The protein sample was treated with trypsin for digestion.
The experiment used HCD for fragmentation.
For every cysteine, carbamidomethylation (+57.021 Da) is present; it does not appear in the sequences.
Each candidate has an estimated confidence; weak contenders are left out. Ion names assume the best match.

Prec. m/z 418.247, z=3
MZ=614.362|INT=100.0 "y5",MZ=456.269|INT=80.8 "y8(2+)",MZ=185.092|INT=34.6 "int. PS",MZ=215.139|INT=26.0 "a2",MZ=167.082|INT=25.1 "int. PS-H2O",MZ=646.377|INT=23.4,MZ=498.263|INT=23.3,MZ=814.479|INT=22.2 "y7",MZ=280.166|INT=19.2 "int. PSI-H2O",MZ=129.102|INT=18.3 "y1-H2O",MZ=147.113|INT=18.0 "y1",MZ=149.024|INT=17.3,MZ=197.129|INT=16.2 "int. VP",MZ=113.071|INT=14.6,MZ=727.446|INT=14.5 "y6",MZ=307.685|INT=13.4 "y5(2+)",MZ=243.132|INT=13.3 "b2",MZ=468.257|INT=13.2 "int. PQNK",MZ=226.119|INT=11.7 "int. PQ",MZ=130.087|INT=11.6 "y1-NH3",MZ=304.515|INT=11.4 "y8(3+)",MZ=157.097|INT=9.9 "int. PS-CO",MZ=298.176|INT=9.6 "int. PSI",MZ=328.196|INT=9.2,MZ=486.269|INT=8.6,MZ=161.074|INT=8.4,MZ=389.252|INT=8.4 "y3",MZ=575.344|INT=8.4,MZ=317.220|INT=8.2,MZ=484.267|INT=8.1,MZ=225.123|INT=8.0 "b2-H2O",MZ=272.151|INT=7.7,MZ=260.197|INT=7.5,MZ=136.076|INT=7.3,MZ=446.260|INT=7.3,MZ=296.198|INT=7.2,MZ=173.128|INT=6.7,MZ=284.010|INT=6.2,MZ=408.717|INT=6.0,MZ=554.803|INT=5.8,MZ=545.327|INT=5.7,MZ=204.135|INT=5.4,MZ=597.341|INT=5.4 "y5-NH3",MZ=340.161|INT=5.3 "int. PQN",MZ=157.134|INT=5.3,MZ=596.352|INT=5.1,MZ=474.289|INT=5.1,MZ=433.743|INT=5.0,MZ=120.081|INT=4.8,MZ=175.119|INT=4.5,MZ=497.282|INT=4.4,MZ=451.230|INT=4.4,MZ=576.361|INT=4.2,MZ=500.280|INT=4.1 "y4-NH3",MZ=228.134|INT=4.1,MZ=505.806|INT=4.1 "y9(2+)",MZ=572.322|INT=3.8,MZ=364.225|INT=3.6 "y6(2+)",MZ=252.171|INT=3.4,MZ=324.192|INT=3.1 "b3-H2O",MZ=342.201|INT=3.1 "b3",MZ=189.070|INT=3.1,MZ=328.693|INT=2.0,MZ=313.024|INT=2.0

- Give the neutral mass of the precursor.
  Taking the proton mass 1.00728 off the m/z and then multiplying by 3 gives 1251.719 Da.

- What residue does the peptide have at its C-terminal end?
  It is lysine (K).

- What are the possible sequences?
  ELVPSIPQNKK
Posterior probability: 0.99